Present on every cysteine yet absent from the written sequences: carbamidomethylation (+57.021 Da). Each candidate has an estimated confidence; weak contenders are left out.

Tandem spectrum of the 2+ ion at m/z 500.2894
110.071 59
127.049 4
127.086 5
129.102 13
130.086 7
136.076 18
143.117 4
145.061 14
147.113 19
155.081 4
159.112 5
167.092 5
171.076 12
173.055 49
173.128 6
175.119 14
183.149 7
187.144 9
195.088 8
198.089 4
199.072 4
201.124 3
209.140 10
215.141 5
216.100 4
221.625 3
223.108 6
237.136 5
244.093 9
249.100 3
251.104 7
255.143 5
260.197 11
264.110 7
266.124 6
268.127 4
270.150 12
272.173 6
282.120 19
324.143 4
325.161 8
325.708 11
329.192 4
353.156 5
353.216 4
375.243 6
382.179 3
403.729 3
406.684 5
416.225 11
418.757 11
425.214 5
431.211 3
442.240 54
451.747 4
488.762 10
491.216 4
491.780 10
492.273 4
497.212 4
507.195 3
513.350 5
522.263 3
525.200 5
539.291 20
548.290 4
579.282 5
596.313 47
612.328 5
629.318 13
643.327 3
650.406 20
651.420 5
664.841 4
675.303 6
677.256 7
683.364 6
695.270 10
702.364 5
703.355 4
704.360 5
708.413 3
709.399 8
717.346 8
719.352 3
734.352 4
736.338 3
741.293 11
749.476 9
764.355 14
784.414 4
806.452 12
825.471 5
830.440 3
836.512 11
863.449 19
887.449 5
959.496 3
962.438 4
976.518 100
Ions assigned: 110.07 (Imm-H), 129.10 (y1-H2O), 130.09 (y1-NH3), 136.08 (Imm-Y), 147.11 (y1), 223.11 (a2), 251.10 (b2), 260.20 (y2), 325.71 (y5²⁺), 375.24 (y6²⁺), 418.76 (y7²⁺), 491.78 (parent-NH3²⁺), 513.35 (y4), 643.33 (b5), 650.41 (y5), 749.48 (y6), 836.51 (y7)
Potential peptides: {"YSVHRPIK": 0.99}
Calculated monoisotopic mass: 998.5661 Da
Error: -1.9 ppm
Matched intensity: 23%
Protein: Microfibrillar-associated protein 5 (MFAP5, Q28022)
Peptide ends: one end was not made by the enzyme
Order taken from the database: none

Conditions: The sample material stems from Bos taurus. The sample: strain: Holstein; material: rumen epithelium. Proteolysis was carried out with trypsin. Acquisition details: instrument Q Exactive HF, fragmentation HCD.